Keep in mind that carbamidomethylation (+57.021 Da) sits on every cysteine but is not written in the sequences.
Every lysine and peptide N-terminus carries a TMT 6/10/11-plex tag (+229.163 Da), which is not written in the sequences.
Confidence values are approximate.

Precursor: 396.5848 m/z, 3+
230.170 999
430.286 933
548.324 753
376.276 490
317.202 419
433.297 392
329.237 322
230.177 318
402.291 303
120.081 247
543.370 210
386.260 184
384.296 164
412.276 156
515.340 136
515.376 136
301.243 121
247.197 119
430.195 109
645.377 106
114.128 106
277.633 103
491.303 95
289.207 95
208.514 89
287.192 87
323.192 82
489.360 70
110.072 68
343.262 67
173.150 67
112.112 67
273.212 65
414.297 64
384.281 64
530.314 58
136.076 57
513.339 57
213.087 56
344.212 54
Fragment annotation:
230.170	intact tag
289.207	a1
317.202	b1
323.192	y4 2+
376.276	y1
402.291	a2
412.276	b2-H2O
430.286	b2
491.303	y2
515.376	a3
530.314	y3-H2O
543.370	b3
548.324	y3
645.377	y4
Match: SILPGDK
Probability: 0.55
Also possible: VTLPDGK (prob. 0.35)

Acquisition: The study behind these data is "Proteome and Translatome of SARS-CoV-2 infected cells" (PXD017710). The sample derives from Homo sapiens. Experimental condition: run type: fraction series; material: cells; fraction: 5. Protease: trypsin. Setup: Q Exactive HF, HCD.